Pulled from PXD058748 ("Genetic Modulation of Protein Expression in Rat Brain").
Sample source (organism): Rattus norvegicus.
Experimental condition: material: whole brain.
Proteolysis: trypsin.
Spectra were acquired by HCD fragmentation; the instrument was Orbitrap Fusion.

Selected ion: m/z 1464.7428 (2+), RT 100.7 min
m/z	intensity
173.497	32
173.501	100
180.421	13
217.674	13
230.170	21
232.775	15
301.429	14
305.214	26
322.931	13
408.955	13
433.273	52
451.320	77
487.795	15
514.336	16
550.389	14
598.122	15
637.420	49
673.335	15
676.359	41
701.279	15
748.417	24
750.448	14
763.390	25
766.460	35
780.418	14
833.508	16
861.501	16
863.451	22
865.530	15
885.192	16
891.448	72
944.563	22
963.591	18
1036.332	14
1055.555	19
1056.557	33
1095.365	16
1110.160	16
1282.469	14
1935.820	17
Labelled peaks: y1 451.32; y2 550.39; y3 637.42; y4 766.46; y5 865.53; b1 433.27; b3 676.36; b4 763.39; b5 891.45; a5 863.45; internal-PEEVMD 701.28; whole tag 305.21
Best candidate: [TMTpro]-QQDSQPEEVMDVLEMVESVK[TMTpro] (0.90)
PTMs: a TMTpro tag on the N-terminus and a TMTpro tag on K20; Calculated mass: 2927.4753 Da; Error: -1.5 ppm; Intensity explained: 44%; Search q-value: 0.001; Protein match: Pinin (Pnn, D3ZAY8); Taxon: Rattus norvegicus